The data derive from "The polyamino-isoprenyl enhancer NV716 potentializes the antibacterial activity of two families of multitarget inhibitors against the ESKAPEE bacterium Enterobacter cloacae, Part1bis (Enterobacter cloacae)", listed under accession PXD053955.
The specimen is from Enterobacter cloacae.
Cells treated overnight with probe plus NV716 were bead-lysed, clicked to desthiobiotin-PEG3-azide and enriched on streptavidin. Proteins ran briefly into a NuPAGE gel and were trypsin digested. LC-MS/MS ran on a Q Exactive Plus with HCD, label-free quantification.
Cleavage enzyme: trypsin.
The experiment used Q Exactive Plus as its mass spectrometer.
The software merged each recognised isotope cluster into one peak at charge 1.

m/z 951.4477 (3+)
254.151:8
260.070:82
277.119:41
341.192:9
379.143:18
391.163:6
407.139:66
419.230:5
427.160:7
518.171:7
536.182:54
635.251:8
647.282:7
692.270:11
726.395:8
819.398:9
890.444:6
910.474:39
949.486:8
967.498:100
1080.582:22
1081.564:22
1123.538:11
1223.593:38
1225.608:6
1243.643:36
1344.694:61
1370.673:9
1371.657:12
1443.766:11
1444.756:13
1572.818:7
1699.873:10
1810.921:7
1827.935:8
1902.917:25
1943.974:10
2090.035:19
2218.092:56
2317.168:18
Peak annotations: 341.192 y3 +GHK | 726.395 y7 | 910.474 y9 +PS | 967.498 y10 +G | 1080.582 y11 +L | 1243.643 y12 +Y | 1344.694 y13 +T | 1443.766 y14 +V | 1699.873 y17 +GAQ | 1827.935 y18 +Q | 2090.035 y20 +FD | 2218.092 y22 +GA | 2317.168 y23 +V | 260.070 b2 +[Formyl]-C[Carbamidomethyl]A | 407.139 b3 +F | 536.182 b4 +E | 635.251 b5 +V | 692.270 b6 +G | 949.486 y10-18 | 1810.921 y18-17 | 518.171 b4-18 | 379.143 a3 | 277.119 internal FE | 391.163 internal FDQ
Hits:
#1 [Formyl]-C[Carbamidomethyl]AFEVGAFDQGAQVTYLGPSGSQIGHK (prob. 0.90)
Modifications: formylation on the N-terminus and carbamidomethylation on C1; Molecular formula: C125H186N34O41S; Monoisotopic mass: 2851.3235 Da; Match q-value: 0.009; Observed mass: 2851.321 Da; Residues whose order the peaks leave open: C1-A2, F8-D9, G11-Q13, P19-S20, G21-I24, G25-K27